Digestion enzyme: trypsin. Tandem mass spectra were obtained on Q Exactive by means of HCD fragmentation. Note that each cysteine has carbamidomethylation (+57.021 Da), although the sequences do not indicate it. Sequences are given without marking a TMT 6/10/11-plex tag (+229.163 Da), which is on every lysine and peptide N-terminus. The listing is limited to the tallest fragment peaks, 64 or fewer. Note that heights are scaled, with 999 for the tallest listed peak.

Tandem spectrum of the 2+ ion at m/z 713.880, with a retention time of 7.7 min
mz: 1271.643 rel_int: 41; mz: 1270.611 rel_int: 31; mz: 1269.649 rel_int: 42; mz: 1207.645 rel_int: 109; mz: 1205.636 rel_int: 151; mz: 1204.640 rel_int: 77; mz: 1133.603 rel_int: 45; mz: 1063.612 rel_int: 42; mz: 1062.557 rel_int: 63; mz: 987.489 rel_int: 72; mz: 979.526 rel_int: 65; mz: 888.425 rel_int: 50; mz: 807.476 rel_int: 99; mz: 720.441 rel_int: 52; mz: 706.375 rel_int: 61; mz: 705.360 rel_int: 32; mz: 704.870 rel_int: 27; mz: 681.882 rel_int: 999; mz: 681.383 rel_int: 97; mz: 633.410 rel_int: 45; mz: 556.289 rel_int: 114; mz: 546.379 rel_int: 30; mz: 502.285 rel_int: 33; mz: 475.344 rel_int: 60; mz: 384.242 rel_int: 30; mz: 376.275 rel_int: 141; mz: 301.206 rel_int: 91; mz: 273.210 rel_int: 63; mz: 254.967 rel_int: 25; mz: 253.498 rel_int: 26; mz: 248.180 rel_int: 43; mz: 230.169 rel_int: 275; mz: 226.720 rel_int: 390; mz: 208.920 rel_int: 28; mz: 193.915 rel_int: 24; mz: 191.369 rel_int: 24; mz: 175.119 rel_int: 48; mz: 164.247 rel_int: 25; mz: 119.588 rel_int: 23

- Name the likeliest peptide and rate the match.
  AM(ox)GDSSSAVK [secure, 99%]

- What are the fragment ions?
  [(230.17, "whole tag"), (273.21, "a1"), (301.21, "b1"), (376.28, "y1"), (384.24, "b2-CH4SO"), (475.34, "y2"), (546.38, "y3"), (556.29, "b4-CH4SO"), (633.41, "y4"), (681.88, "precursor-CH4SO++"), (704.87, "precursor-H2O++"), (705.36, "precursor-NH3++"), (720.44, "y5"), (807.48, "y6"), (888.43, "b8-CH4SO"), (979.53, "y8"), (987.49, "b9-CH4SO"), (1062.56, "y9-CH4SO")]